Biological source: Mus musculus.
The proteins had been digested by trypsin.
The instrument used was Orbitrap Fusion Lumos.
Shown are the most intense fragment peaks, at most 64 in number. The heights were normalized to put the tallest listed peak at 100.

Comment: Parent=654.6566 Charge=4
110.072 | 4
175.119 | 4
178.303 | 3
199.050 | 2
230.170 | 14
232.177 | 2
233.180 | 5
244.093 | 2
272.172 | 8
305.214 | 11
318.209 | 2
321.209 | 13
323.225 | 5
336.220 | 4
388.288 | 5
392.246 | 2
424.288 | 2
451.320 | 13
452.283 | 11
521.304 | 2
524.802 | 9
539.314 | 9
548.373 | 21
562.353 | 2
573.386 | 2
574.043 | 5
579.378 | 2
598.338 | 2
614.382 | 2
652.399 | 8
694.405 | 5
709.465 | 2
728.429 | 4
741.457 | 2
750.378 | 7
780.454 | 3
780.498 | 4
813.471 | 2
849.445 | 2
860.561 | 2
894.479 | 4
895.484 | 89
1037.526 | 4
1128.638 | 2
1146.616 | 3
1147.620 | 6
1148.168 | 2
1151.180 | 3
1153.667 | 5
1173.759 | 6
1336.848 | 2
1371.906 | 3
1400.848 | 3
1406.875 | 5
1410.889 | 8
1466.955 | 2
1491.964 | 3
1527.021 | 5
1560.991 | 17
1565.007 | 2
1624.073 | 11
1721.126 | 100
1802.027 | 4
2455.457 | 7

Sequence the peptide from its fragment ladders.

Precursor (4+) at m/z 654.6566: neutral mass 2614.597 Da.

Stepping through the y ions from the C-terminus, beginning from water plus a proton (19.018):
y1 451.320: +432.302 = K(+304.21)
y2 548.373: +97.053 = P
y(n) 1527.021: +978.648 = a gap, not read here
y(n) 1624.073: +97.052 = P
y(n) 1721.126: +97.053 = P
Spacing between the final y ion and MH+: 894.48 = a gap, not read here

b fragments, read from the N-terminus, starting with one proton (1.007):
b1 452.283: +451.276 = F with the terminal +304.21
b2 539.314: +87.031 = S
b3 652.399: +113.085 = L/I
b4 780.454: +128.055 = Q
b5 895.484: +115.030 = D

These singly charged ions give only part of the sequence: [+304.2071]-FSLQDPP[978.648 Da]PK[+304.2071]. L is written for L/I.

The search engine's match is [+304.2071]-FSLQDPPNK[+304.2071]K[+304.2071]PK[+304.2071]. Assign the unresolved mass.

NK[+304.2071]K[+304.2071] accounts for the 978.648 gap (calc. 978.647).
Peptide mass: 2614.595 Da (calculated).

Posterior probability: 99%
Explained peaks: y1 +K[+304.2071] (451.320), y2 +P (548.373), y5 +NK[+304.2071]K[+304.2071] (1527.021), y6 +P (1624.073), y7 +P (1721.126), b1 +[+304.2071]-F (452.283), b2 +S (539.314), b3 +L (652.399), b4 +Q (780.454), b5 +D (895.484), b2-H2O (521.304), a1 (424.288), int(QD) (244.093), int(PPNK[+304.2071]) (741.457), int(PPNK[+304.2071]K[+304.2071]) (1173.759), intact tag (305.214)